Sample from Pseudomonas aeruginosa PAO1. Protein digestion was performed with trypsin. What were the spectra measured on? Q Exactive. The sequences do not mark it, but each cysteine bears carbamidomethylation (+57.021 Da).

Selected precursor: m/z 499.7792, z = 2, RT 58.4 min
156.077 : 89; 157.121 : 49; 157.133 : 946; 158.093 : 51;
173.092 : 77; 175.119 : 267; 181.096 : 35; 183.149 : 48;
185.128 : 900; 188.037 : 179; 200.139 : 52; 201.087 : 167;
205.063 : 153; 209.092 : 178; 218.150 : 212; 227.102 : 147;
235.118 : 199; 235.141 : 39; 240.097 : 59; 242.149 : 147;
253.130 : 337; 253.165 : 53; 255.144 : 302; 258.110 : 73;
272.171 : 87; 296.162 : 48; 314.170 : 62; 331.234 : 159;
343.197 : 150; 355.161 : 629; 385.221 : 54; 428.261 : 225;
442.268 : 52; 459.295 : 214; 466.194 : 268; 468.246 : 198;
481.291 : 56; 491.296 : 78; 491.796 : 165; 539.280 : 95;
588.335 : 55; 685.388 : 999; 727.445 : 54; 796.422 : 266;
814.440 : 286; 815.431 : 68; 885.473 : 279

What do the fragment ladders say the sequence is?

The precursor ion at m/z 499.7792 carries charge 2+, so its neutral mass is 997.544 Da.

For the y series, read from the C-terminus and start from water plus a proton (19.018):
y2 218.150: +199.132 = a gap (could be A + K, in either order)
y3 331.234: +113.084 = L/I
y4 459.295: +128.061 = Q
y5 588.335: +129.040 = E
y6 685.388: +97.053 = P
y7 814.440: +129.052 = E
y8 885.473: +71.033 = A
MH+ - last y ion: 113.08 = L/I

The b series goes from the N-terminus, and its starting value is a proton (1.007):
b2 185.128: +184.121 = a gap (could be A + L/I, in either order)
b3 314.170: +129.042 = E

Reading, N- to C-terminus: LAEPEQL[199.132] (unresolved stretches are given as masses). L = Leu or Ile.

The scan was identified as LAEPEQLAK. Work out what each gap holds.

- AK: calculated 199.132, observed 199.132
Total: 997.544 Da calculated, 997.544 Da from the precursor.

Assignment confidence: secure
What each peak is: 157.133 (a2), 173.092 (internal AE-CO), 185.128 (b2), 200.139 (y2-H2O), 201.087 (internal AE), 209.092 (internal EP-H2O), 218.150 (y2), 227.102 (internal EP), 240.097 (internal EQ-H2O), 242.149 (internal QL), 258.110 (internal EQ), 296.162 (b3-H2O), 314.170 (b3), 331.234 (y3), 343.197 (y6^2), 355.161 (internal PEQ), 442.268 (y4-NH3), 459.295 (y4), 468.246 (internal PEQL), 539.280 (internal PEQLA), 588.335 (y5), 685.388 (y6), 796.422 (y7-H2O), 814.440 (y7), 885.473 (y8)